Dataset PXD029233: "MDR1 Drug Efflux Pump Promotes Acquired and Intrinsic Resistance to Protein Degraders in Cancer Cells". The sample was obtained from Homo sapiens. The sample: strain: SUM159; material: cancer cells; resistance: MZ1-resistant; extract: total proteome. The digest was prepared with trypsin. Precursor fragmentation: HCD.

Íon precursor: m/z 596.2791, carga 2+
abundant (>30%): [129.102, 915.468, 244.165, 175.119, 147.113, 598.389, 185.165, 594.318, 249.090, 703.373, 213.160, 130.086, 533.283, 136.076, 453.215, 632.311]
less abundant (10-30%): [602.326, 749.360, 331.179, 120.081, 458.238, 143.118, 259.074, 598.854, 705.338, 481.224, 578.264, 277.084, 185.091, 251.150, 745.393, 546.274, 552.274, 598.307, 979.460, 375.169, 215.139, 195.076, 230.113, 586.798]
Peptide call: M(ox)EPLNNVC(cam)AK, probability 90%
Elemental formula: C48H82N14O17S2
Error: +1.1 ppm
Backbone bonds with an ion: 3 of 9
Residues the ladder does not order: M1-E2, P3-L4, N5-A9
Peak annotations:
y1 147.113
y6 705.338
y8 915.468
y8²⁺ 458.238
b2 277.084
y1-H2O 129.102
y1-NH3 130.086
b2-H2O 259.074
a2 249.090